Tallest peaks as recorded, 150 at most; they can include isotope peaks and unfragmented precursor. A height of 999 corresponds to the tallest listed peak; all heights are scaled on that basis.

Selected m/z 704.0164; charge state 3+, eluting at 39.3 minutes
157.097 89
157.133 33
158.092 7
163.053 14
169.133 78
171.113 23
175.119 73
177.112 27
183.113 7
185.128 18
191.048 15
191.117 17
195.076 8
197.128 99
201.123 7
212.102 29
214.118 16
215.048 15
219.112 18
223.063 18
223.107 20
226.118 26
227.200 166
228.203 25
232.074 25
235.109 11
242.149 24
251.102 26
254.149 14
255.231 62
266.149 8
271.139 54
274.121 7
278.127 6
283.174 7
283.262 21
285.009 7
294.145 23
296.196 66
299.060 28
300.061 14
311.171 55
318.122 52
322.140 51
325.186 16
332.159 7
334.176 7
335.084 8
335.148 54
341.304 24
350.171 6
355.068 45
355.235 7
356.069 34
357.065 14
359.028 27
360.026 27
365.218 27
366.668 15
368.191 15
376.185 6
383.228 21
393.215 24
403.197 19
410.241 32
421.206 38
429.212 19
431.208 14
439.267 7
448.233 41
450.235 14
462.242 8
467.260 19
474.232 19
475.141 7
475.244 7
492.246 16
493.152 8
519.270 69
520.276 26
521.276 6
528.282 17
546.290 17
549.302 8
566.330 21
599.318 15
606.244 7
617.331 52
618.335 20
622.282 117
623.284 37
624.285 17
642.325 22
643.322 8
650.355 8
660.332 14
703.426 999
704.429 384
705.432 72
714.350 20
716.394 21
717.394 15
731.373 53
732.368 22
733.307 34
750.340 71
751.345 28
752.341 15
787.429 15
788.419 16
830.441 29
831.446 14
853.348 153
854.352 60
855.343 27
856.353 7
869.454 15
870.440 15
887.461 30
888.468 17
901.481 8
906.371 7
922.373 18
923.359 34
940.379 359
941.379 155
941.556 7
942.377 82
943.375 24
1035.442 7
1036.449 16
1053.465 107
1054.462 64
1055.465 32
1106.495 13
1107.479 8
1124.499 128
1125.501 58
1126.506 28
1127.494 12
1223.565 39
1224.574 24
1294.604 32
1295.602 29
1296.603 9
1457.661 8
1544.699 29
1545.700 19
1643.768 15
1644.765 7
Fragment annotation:
158.092 y1-NH3
169.133 a2
175.119 y1
197.128 b2
296.196 b3
355.235 a4
365.218 b4-H2O
383.228 b4
528.282 b5-H2O
546.290 b5
599.318 b6-H2O
617.331 b6
618.335 b6 13C
716.394 b7
717.394 b7 13C
787.429 b8
ID: PVVSYAVALSC(+57.02)QC(+57.02)ALC(+57.02)RR
Assignment confidence: probable
Precursor mass error: -0.4 ppm | Matched intensity: 9% | Neutral mass: 2109.027 Da | Peptide ends: one end was not made by the enzyme

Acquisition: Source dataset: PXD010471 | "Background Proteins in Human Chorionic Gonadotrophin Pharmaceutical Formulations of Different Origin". Biological source: Homo sapiens. The enzyme used for digestion was trypsin. Acquisition details: instrument Q Exactive, fragmentation HCD.